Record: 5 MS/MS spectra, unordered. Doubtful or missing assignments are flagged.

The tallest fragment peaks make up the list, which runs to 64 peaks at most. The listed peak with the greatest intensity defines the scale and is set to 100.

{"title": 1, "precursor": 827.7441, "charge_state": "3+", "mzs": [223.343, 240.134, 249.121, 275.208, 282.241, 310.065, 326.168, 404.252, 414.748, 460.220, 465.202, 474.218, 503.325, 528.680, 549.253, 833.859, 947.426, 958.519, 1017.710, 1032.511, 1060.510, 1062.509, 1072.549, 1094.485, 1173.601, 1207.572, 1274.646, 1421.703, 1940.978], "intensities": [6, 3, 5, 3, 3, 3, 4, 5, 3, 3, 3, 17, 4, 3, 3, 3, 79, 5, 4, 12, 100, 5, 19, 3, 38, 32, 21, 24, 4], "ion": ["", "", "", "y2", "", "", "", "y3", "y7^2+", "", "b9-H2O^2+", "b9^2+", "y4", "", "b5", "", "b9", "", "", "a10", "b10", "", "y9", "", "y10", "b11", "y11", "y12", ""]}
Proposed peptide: MSSSRPETAIFTTDEPEVVEKK
Est. probability: 90%
Chemical formula: C106H173N27O39S
Matched intensity: 87%
Cleavages seen: 10 of 21
Species: Nitrososphaera viennensis

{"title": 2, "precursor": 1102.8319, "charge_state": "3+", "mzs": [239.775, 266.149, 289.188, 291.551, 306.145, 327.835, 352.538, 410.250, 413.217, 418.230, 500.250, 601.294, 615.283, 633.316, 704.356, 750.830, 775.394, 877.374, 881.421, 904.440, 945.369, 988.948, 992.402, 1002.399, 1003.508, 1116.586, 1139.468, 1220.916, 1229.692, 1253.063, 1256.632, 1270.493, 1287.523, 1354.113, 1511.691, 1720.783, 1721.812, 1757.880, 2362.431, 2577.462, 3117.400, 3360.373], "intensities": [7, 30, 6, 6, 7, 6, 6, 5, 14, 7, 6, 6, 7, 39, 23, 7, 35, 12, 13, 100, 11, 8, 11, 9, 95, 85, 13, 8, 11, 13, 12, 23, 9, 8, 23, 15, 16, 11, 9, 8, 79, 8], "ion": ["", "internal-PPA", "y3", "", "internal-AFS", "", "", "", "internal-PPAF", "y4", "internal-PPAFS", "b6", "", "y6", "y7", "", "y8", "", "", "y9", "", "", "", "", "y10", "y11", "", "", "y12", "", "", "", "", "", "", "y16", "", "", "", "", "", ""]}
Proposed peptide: TSPPAFSDFDDFMKTDC(cam)DIIVEAASQEAAK
Est. probability: 90%
Chemical formula: C143H216N34O52S2
Matched intensity: 58%
Cleavages seen: 11 of 29
Species: Nitrososphaera viennensis

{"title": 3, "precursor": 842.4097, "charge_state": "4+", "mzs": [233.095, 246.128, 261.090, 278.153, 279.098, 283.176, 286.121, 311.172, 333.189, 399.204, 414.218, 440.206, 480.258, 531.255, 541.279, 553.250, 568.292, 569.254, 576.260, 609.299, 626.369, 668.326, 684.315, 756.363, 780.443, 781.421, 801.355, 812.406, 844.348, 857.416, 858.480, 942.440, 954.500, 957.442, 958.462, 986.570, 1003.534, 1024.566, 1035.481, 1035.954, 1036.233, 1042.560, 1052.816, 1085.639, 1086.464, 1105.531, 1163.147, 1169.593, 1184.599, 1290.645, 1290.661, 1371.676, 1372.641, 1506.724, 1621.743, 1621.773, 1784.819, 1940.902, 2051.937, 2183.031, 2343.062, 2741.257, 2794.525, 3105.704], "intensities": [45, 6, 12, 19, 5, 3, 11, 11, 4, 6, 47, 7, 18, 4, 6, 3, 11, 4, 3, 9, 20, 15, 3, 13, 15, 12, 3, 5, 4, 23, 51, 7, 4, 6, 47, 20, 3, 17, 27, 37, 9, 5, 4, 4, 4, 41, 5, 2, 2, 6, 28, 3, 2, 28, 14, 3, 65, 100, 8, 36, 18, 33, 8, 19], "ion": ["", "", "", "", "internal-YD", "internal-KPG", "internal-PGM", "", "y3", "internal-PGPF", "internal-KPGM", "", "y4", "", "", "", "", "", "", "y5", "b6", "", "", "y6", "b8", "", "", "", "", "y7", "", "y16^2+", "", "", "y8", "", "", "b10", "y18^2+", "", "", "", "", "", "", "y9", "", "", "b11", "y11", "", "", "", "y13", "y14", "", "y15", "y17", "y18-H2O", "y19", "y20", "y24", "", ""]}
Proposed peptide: LVKPGMPGPFC(cam)LEGVYDSEGKFTTFEFSAR
Est. probability: 99%
Chemical formula: C154H228N36O45S2
Matched intensity: 62%
Cleavages seen: 18 of 29
Species: Nitrososphaera viennensis

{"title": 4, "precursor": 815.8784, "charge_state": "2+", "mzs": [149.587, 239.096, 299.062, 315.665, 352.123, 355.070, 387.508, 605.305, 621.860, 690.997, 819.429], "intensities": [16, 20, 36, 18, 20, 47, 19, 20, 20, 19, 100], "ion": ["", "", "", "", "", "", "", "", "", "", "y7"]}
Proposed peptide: MVEDEAHTSNLTQR
Est. probability: 60%

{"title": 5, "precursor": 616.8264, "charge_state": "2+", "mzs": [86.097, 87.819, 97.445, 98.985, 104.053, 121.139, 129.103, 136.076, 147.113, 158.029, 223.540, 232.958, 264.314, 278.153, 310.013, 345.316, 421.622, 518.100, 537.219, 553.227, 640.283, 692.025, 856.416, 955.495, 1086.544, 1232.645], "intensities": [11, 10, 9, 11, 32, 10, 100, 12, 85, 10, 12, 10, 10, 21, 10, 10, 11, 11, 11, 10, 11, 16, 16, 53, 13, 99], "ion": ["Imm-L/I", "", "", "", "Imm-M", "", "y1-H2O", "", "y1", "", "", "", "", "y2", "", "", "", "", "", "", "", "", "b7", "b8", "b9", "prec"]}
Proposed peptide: AAELREWVMK
Est. probability: 90%
Chemical formula: C55H89N15O15S
Matched intensity: 70%
Cleavages seen: 3 of 9
Species: Nitrososphaera viennensis

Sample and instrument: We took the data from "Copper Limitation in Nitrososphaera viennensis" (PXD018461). Organism(s): Nitrososphaera viennensis EN76. Enzymatic digestion was performed using trypsin. The mass spectrometer was Q Exactive Plus. Note that fragments of known charge are reported as if singly charged.